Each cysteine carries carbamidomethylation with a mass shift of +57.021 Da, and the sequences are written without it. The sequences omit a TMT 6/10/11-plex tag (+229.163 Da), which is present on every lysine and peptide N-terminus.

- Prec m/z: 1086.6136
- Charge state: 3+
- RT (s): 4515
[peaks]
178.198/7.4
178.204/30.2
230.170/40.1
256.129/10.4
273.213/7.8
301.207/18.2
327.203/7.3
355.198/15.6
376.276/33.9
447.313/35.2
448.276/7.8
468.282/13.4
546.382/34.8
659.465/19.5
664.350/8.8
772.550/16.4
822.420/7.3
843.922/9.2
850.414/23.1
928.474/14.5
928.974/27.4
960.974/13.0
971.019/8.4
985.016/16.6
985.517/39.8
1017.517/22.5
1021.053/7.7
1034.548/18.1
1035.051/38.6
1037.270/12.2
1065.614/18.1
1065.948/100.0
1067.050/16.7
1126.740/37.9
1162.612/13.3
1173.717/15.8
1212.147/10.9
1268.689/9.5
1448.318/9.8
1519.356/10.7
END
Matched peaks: 376.276 y1 +K, 447.313 y2 +A, 546.382 y3 +V, 659.465 y4 +I, 772.550 y5 +L, 1126.740 y9, 301.207 b1 +A, 448.276 b2 +F, 664.350 b4 +SE, 850.414 b6 +AD, 273.213 a1, 822.420 a6, 256.129 internal-PSA, 355.198 internal-VPSA, 468.282 internal-PSAVL, 230.170 cleaved tag
Top hit: AFSEADM(ox)ERPLQELGLVPSAVLIVAK
P(correct): 0.90
Theoretical neutral mass: 3256.8147 Da
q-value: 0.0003
Source protein: UBX domain-containing protein 1 (Ubxn1, Q922Y1)
Species: Mus musculus
Observed mass: 3256.819 Da

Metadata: The origin of the sample is Mus musculus. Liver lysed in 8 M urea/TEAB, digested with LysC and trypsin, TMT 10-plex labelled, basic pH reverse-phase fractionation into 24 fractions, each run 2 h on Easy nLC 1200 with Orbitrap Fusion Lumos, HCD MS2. Conditions of this sample: run type: fraction series; material: liver; genotype: Hlcs floxed; time: 24 h fasted; tmt mix: eGFP-injected control and iCre-injected Hlcs liver knockout; fraction: 10. The proteins were cleaved with trypsin. Instrument: Orbitrap Fusion Lumos; fragmentation: HCD.